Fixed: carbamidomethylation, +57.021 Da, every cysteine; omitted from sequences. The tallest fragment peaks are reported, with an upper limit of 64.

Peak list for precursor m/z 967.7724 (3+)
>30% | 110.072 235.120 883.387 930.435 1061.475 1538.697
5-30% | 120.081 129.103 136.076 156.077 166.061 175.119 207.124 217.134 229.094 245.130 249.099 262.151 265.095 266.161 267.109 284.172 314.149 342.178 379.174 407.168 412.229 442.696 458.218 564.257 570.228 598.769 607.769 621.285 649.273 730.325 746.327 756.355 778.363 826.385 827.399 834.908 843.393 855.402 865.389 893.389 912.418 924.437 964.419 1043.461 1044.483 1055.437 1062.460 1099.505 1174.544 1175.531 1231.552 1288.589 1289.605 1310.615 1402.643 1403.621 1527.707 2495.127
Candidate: GDPHYSFNHPFSINNLMSSSEQQHK
P(correct): 0.99
PTMs: none; Mass error: +0.6 ppm; Explained intensity: 61%; Protein: Hepatocyte nuclear factor 3-alpha (FOXA1, P55317); Protein's organism: Homo sapiens; Order taken from the database: G1-H4, S6-H9, P10-I13, S20-Q22, H24-K25
Peak labels:
110.07,immonium H
235.12,internal PH
930.44,y8+
1061.48,y9+
284.17,y2+
207.12,internal PH-CO
756.36,y6+
843.39,y7+
407.17,b4+
2495.13,y21+
1055.44,b9+
266.16,y2-H2O+
217.13,internal PF-CO
912.42,y8-H2O+
1402.64,y12+
746.33,internal PHYSFN
1174.54,y10+
379.17,a4+
136.08,immonium Y
570.23,b5+
129.10,y1-H2O+
1043.46,y9-H2O+
826.39,y7-NH3+
229.09,internal NN
412.23,y3+
342.18,internal INN
245.13,internal PF
1288.59,y11+
120.08,immonium F

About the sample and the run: Source species: Homo sapiens. Sample details: strain: MCF7; material: whole cell lysate; extract: affinity pull-down on immobilised UNC0965 (biotinylated UNC0638). The proteins underwent trypsin digestion. The experiment used Q Exactive as its mass spectrometer. The software merged each recognised isotope cluster into one peak at charge 1.